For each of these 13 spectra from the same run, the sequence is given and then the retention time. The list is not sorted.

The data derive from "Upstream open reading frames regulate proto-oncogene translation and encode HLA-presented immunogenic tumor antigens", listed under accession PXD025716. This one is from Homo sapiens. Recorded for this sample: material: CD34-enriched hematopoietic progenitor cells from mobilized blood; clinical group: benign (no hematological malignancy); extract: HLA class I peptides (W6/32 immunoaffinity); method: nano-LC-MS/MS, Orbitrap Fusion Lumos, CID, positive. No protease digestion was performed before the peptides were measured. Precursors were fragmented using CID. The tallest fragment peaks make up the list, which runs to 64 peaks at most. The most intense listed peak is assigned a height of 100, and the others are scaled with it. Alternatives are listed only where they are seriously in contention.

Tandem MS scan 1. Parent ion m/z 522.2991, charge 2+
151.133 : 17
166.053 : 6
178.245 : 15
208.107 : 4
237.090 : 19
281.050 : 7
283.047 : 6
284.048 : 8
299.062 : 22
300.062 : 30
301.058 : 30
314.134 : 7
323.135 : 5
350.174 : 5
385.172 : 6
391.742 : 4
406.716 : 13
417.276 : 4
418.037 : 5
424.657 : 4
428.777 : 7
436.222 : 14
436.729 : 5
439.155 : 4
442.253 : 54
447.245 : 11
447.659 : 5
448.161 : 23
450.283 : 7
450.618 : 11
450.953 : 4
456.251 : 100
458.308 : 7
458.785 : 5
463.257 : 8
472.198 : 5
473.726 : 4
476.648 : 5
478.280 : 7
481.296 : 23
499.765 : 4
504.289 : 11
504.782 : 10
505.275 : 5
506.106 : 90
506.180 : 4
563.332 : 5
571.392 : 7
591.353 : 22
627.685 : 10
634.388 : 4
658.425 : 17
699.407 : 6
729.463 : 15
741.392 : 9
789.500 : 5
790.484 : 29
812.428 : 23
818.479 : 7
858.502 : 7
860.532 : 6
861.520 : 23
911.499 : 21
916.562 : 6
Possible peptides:
1) QPNLKLLAM(ox), very high, 99%
Assignments: 790.484 = b7-NH3, 861.520 = b8-NH3, 591.353 = y5, 237.090 = y2, 436.222 = b4-NH3, 463.257 = y4, 818.479 = y7, 166.053 = y1, 860.532 = b8-H2O, 323.135 = b3-NH3, 350.174 = y3, 563.332 = b5-H2O, 789.500 = b7-H2O, 208.107 = b2-H2O
Another precursor seems to contribute: SPEASLRAVL (2+, m/z 521.80): 314.134 = b3, 385.172 = b4, 458.308 = y4, 571.392 = y5, 658.425 = y6, 729.463 = y7, 741.392 = b7, 812.428 = b8, 858.502 = y8, 911.499 = b9
Retention time: 48.6 min

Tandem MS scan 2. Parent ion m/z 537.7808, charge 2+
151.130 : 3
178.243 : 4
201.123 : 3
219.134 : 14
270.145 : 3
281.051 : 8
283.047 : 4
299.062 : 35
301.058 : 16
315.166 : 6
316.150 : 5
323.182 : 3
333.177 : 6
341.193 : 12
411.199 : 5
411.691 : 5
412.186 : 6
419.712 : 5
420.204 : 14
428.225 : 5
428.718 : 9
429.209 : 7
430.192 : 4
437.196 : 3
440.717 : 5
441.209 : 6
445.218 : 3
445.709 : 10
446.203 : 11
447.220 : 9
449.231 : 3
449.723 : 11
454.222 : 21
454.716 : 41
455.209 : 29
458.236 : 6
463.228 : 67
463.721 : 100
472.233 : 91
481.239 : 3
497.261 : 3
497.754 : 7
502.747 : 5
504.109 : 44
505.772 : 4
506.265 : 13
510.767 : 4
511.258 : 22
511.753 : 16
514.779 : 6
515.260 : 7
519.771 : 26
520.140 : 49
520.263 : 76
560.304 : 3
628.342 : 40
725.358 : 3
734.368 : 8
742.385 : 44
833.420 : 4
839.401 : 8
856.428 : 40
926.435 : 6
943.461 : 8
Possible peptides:
1) SPRSSLNNSL, very high, 99%
Assignments: 463.721 = b9-NH3 2+, 472.233 = b9 2+, 463.228 = b9-H2O 2+, 742.385 = b7, 628.342 = b6, 856.428 = b8, 420.204 = b8-NH3 2+, 219.134 = y2, 341.193 = b3, 428.718 = b8 2+, 447.220 = y4, 839.401 = b8-NH3, 943.461 = b9, 734.368 = y7, 515.260 = b5, 429.209 = y4-H2O, 926.435 = b9-NH3, 315.166 = y3-H2O, 333.177 = y3, 419.712 = b8-H2O 2+, 316.150 = y3-NH3, 428.225 = b4, 411.199 = b4-NH3, 430.192 = y4-NH3, 323.182 = b3-H2O, 560.304 = y5, 201.123 = y2-H2O, 725.358 = b7-NH3
Retention time: 24.5 min

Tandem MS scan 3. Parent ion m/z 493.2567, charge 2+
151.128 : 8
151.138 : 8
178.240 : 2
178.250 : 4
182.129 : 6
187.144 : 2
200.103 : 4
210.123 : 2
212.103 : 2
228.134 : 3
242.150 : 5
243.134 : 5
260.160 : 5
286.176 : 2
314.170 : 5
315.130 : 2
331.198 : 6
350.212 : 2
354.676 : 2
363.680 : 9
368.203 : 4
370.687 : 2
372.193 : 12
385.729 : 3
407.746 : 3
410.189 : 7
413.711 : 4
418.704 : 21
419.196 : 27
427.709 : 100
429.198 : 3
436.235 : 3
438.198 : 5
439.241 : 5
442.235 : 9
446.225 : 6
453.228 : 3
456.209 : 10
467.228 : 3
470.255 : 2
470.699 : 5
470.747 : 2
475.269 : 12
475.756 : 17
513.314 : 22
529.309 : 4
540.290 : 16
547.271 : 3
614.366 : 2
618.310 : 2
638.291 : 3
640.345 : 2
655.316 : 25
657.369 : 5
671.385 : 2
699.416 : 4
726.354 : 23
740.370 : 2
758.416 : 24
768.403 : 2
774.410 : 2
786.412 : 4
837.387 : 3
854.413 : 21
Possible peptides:
1) NPRATDAQL, very high, 99%
Assignments: 427.709 = b8 2+, 419.196 = b8-NH3 2+, 655.316 = b6, 726.354 = b7, 418.704 = b8-H2O 2+, 854.413 = b8, 540.290 = b5, 363.680 = b7 2+, 446.225 = y4, 331.198 = y3, 243.134 = y2-NH3, 314.170 = y3-NH3, 439.241 = b4, 242.150 = y2-H2O, 260.160 = y2, 368.203 = b3, 200.103 = int. AQ, 429.198 = y4-NH3, 837.387 = b8-NH3, 436.235 = y8 2+, 638.291 = b6-NH3, 547.271 = y5, 618.310 = y6, 315.130 = int. DAQ, 774.410 = y7, 212.103 = b2, 354.676 = b7-H2O 2+
Retention time: 20.4 min

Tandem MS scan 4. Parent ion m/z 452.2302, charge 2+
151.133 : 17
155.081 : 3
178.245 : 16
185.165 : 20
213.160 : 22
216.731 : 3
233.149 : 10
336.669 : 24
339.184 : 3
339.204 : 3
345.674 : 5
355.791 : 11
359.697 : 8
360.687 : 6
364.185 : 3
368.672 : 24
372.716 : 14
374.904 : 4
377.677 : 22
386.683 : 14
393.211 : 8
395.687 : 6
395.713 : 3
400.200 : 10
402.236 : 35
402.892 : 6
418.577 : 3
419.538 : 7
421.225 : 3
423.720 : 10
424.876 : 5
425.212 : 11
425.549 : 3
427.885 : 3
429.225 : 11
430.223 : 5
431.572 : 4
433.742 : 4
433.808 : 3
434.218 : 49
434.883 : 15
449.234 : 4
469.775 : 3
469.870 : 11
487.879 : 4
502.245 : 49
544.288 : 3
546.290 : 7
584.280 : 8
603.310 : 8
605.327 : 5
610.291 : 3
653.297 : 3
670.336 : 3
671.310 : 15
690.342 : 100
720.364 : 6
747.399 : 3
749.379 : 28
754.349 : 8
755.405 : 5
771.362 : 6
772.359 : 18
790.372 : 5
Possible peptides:
1) GPGSRESTL, very high, 99%
Assignments: 749.379 = y7, 377.677 = b8-H2O 2+, 772.359 = b8, 671.310 = b7, 386.683 = b8 2+, 423.720 = y8 2+, 233.149 = y2, 584.280 = b6, 754.349 = b8-H2O, 605.327 = y5, 653.297 = b7-H2O, 155.081 = b2
Retention time: 15.4 min

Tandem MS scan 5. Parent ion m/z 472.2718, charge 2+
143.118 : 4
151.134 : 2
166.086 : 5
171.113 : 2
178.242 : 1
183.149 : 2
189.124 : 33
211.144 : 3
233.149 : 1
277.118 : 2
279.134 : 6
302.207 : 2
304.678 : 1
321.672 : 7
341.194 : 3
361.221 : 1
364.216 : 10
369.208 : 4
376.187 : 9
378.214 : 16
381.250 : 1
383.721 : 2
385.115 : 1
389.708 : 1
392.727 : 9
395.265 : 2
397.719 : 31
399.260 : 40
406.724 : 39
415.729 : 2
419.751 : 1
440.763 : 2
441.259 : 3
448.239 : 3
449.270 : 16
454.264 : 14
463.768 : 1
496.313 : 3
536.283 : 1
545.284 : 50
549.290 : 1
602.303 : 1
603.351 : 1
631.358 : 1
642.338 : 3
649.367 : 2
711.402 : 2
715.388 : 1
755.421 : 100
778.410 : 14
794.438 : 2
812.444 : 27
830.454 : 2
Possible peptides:
1) SPRGFPLGL, very high, 99%
Assignments: 755.421 = b7, 545.284 = b5, 399.260 = y4, 406.724 = b8 2+, 189.124 = y2, 397.719 = b8-H2O 2+, 812.444 = b8, 378.214 = b7 2+, 321.672 = b6 2+, 369.208 = b7-H2O 2+, 211.144 = int. PL, 642.338 = b6, 341.194 = b3, 171.113 = y2-H2O, 302.207 = y3, 794.438 = b8-H2O, 183.149 = int. PL-CO, 603.351 = y6, 381.250 = y4-H2O
Retention time: 54.5 min

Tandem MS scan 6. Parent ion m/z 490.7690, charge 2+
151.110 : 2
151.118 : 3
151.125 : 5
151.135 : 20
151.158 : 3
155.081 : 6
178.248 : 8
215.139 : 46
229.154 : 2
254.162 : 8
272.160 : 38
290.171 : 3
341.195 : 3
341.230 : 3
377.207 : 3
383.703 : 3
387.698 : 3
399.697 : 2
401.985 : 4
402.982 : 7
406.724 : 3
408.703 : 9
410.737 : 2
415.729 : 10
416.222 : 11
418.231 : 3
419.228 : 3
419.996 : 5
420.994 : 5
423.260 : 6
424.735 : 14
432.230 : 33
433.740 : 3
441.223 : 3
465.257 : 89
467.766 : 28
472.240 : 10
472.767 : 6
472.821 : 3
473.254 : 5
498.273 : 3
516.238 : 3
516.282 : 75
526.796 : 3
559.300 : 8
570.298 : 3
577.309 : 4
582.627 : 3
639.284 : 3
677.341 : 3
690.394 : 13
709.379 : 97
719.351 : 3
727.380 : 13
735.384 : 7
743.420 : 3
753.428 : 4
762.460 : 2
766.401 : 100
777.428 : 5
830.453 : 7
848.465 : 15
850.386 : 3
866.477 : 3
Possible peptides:
1) RPPNPFGPV, very high, 99%
Assignments: 766.401 = b7, 709.379 = b6, 465.257 = b4, 516.282 = y5, 215.139 = y2, 272.160 = y3, 432.230 = b8 2+, 727.380 = y7, 254.162 = b2, 155.081 = int. GP, 383.703 = b7 2+, 419.228 = y4
Retention time: 41.2 min

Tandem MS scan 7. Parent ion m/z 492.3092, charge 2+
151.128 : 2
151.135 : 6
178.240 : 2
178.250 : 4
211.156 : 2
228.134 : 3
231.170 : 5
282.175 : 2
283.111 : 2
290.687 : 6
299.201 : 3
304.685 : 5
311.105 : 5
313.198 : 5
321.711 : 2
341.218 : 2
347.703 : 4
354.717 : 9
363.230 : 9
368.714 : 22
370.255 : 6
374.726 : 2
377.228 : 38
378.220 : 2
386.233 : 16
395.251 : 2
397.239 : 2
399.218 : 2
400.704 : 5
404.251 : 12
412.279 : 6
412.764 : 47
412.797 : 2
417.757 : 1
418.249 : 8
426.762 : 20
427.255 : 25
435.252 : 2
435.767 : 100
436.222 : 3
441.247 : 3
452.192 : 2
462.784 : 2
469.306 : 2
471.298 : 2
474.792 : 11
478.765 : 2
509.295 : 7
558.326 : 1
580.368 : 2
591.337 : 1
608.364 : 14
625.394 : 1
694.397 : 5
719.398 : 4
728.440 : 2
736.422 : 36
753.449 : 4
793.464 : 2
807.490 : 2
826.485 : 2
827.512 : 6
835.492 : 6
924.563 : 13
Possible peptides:
1) RVRGGVQVL, very high, 99%
Assignments: 377.228 = b7 2+, 736.422 = b7-NH3, 368.714 = b7-NH3 2+, 426.762 = b8 2+, 608.364 = b6-NH3, 418.249 = b8-NH3 2+, 509.295 = b5-NH3, 835.492 = b8-NH3, 827.512 = y8, 412.279 = b3, 304.685 = b6-NH3 2+, 231.170 = y2, 313.198 = b6 2+, 753.449 = b7, 395.251 = b3-NH3, 341.218 = y3-H2O, 728.440 = y7, 417.757 = b8-H2O 2+, 625.394 = b6
Retention time: 21.2 min

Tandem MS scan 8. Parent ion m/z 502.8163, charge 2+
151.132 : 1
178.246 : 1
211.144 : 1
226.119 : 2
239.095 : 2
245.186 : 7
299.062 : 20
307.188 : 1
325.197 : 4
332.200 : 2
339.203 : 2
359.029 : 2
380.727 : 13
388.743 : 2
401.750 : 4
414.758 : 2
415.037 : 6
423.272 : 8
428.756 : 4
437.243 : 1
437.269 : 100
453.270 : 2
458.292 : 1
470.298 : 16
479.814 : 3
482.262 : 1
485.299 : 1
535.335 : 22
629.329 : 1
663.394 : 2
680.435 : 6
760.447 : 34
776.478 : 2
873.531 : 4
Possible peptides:
1) APRPLPQLL, very high, 99%
Assignments: 437.269 = b8 2+, 760.447 = b7, 535.335 = b5, 470.298 = y4, 380.727 = b7 2+, 245.186 = y2, 680.435 = y6, 428.756 = b8-NH3 2+, 873.531 = b8, 325.197 = b3, 226.119 = int. PQ, 339.203 = int. LPQ, 453.270 = y4-NH3, 211.144 = int. PL, 307.188 = b3-H2O
Retention time: 51.1 min

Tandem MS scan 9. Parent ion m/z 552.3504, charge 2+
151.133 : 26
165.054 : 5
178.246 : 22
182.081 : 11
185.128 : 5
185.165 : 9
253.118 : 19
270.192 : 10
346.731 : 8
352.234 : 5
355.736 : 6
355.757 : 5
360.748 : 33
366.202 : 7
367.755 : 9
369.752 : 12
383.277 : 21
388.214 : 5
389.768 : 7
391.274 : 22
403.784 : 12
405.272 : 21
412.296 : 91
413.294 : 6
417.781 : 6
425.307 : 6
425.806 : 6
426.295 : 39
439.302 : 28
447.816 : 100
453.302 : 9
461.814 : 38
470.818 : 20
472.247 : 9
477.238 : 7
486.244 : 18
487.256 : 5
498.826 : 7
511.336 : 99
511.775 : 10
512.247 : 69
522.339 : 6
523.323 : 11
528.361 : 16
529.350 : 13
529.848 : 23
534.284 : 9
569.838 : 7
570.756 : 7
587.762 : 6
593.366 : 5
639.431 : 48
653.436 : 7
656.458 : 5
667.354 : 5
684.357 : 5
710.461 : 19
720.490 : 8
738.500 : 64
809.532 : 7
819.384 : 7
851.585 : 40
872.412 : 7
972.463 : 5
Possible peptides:
1) RLLQKVLAY, very high, 99%
Assignments: 511.336 = b4, 738.500 = b6, 639.431 = b5, 851.585 = b7, 426.295 = b7 2+, 461.814 = b8 2+, 360.748 = b6-H2O 2+, 383.277 = b3, 253.118 = y2, 369.752 = b6 2+, 182.081 = y1, 270.192 = b2, 453.302 = b8-NH3 2+, 720.490 = b6-H2O, 366.202 = y3, 417.781 = b7-NH3 2+, 593.366 = y5
Retention time: 40.8 min

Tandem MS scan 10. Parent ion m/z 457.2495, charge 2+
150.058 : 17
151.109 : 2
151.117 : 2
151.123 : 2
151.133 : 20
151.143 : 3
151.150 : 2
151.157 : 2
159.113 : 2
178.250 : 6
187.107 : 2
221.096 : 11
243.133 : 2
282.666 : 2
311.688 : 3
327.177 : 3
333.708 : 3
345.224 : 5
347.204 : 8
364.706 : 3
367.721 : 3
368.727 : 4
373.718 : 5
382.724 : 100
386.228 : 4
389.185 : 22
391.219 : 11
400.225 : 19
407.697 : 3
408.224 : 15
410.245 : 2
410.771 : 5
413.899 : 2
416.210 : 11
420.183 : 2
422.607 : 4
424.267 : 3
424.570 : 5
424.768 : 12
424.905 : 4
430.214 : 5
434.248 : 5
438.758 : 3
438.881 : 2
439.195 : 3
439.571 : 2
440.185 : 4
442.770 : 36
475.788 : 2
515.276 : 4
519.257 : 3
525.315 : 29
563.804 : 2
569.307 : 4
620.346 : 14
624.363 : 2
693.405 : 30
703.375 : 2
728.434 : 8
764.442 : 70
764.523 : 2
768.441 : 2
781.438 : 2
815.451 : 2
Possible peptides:
1) APRSLPAAM, high, 95%
Assignments: 382.724 = b8 2+, 764.442 = b8, 693.405 = b7, 525.315 = b5, 389.185 = y4, 150.058 = y1, 221.096 = y2, 347.204 = b7 2+, 373.718 = b8-H2O 2+, 311.688 = b6 2+
Retention time: 31.0 min

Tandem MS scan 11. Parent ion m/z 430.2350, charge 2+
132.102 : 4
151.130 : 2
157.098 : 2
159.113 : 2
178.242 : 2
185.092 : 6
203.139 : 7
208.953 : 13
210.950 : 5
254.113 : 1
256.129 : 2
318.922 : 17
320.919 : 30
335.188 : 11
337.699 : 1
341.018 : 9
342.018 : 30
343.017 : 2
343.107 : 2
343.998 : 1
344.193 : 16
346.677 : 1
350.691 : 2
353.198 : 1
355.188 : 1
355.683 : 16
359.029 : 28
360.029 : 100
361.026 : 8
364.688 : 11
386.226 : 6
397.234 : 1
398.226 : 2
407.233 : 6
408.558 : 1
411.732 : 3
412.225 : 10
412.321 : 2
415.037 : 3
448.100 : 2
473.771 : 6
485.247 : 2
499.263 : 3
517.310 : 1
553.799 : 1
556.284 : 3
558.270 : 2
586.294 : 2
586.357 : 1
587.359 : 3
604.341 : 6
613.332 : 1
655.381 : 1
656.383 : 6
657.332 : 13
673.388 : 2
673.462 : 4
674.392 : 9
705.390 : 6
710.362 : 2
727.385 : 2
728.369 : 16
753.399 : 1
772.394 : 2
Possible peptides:
1) GPTSRSAAL, very high, 99%
Assignments: 728.369 = b8, 355.683 = b8-H2O 2+, 344.193 = y7-H2O 2+, 657.332 = b7, 364.688 = b8 2+, 203.139 = y2, 604.341 = y6, 705.390 = y7, 132.102 = y1, 499.263 = b5, 586.294 = b6, 710.362 = b8-H2O, 256.129 = b3, 517.310 = y5, 353.198 = y7 2+
Retention time: 16.8 min

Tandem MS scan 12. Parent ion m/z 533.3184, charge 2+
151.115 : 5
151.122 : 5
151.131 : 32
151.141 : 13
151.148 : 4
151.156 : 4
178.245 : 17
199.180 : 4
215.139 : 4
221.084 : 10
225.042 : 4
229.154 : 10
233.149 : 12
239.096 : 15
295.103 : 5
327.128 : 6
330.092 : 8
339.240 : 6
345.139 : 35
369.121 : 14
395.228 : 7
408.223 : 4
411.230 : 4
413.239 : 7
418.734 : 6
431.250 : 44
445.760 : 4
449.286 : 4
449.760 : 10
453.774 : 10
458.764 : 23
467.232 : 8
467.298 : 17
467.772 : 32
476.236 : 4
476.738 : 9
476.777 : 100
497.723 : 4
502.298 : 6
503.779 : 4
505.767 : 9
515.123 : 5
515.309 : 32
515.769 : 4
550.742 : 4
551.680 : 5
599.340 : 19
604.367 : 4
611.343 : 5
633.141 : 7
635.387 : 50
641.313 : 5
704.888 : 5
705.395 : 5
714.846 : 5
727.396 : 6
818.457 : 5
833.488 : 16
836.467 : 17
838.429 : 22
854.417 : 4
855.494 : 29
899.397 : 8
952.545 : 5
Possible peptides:
1) LPKQPAPTTI, very high, 99%
Assignments: 476.777 = y9 2+, 635.387 = b6, 431.250 = y4, 467.772 = b9 2+, 855.494 = y8, 458.764 = b9-H2O 2+, 599.340 = y6, 467.298 = b4, 833.488 = b8, 233.149 = y2, 413.239 = y4-H2O, 727.396 = y7, 339.240 = b3, 952.545 = y9, 215.139 = y2-H2O, 449.286 = b4-H2O
Retention time: 35.3 min

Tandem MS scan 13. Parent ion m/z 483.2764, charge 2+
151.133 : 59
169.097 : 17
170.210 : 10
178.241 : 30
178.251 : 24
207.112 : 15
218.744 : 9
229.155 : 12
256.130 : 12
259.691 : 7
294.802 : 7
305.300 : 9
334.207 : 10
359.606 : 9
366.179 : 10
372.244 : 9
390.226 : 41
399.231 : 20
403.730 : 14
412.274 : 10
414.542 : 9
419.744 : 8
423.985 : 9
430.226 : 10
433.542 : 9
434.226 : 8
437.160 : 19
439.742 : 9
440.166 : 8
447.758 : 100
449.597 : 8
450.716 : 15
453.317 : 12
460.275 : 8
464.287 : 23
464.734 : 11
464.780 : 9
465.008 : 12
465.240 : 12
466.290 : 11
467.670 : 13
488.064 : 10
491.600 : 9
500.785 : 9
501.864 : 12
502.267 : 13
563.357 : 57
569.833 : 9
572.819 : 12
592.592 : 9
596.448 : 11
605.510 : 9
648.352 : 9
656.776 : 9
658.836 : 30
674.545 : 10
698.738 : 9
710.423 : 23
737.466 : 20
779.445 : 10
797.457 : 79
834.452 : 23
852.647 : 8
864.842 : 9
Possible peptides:
1) APSFVKGFL, very high, 99%
Assignments: 447.758 = y8 2+, 797.457 = y7, 563.357 = y5, 390.226 = y7-H2O 2+, 710.423 = y6, 464.287 = y4, 834.452 = b8, 399.231 = y7 2+, 169.097 = b2, 502.267 = b5, 256.130 = b3, 779.445 = y7-H2O
Retention time: 57.7 min